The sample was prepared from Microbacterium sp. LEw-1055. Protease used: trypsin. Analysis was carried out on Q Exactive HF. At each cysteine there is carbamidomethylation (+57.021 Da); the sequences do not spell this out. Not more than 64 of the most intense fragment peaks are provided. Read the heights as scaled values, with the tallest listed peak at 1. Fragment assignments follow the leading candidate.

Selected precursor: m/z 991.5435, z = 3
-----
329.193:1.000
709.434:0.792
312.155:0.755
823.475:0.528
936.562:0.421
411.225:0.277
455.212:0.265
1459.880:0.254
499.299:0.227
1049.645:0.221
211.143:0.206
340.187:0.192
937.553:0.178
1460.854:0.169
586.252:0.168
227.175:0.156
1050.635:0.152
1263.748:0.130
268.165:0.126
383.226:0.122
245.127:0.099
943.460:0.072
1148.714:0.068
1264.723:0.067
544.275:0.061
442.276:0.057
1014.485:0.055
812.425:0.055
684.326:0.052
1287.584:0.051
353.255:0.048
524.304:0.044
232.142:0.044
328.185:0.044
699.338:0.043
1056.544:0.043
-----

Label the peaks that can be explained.
- 211.143: internal LP
- 227.175: b2
- 232.142: y2
- 245.127: internal PF
- 268.165: internal PLG
- 312.155: internal PVD
- 328.185: internal DVI
- 329.193: y3
- 340.187: internal PIE
- 411.225: internal PVDV
- 442.276: y4
- 455.212: internal PIED
- 499.299: y5
- 524.304: internal PVDVI
- 544.275: internal PFLAD
- 586.252: internal PIEDM
- 709.434: y7
- 812.425: b7
- 823.475: y8
- 936.562: y9
- 1049.645: y10
- 1056.544: b9
- 1148.714: y11
- 1263.748: y12

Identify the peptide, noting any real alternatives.
1. ILPIEDMPFLADGTPVDVILNPLGIPGR - 99%